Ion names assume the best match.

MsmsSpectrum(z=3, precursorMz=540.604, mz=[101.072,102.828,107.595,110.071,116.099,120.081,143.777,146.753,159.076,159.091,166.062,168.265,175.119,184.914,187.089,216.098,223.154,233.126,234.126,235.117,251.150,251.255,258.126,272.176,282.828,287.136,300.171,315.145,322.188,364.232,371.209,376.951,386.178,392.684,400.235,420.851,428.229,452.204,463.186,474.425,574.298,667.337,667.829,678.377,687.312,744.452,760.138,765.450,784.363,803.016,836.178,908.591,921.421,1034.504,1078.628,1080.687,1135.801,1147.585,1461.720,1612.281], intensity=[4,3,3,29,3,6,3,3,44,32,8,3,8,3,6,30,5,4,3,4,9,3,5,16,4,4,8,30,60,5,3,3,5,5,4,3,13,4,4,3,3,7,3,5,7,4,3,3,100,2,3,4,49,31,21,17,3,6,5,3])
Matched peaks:
175.119,y1 +R
322.188,y2 +F
687.312,y5 +YSD
784.363,y6 +P
392.684,y6²⁺
921.421,y7 +H
1034.504,y8 +I
1147.585,y9 +I
574.298,y9²⁺
667.337,y10²⁺ +W
1461.720,y12 +GA
159.076,b2 +SA
216.098,b3 +G
287.136,b4 +A
223.154,int(IH-CO)
235.117,int(HP)
251.150,int(IH)
272.176,int(WI-CO)
300.171,int(WI)
315.145,int(GAW)
364.232,int(IIH)
371.209,int(AWI)
428.229,int(GAWI)
463.186,int(PYSD)
110.071,imm(H)
120.081,imm(F)
159.091,imm(W)
What it could be:
- SAGAWIIHPYSDFR 99%
Modified residues: none
Monoisotopic mass: 1618.7892 Da
Cleavages seen: 10 of 13
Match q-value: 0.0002
Observed mass: 1618.790 Da

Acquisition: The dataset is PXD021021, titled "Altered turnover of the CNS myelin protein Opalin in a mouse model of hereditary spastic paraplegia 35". Sample source (organism): Mus musculus. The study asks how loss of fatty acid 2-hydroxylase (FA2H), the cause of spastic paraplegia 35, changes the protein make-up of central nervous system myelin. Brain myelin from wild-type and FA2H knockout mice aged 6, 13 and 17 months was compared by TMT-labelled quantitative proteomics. Sample details: material: brain myelin; mixed conditions: wild type and FA2H knockout at 6, 13 and 17 months. The proteins had been digested by trypsin. Acquisition was done on LTQ Orbitrap Velos. Where isotope peaks gave a fragment's charge, it was converted to its singly charged m/z.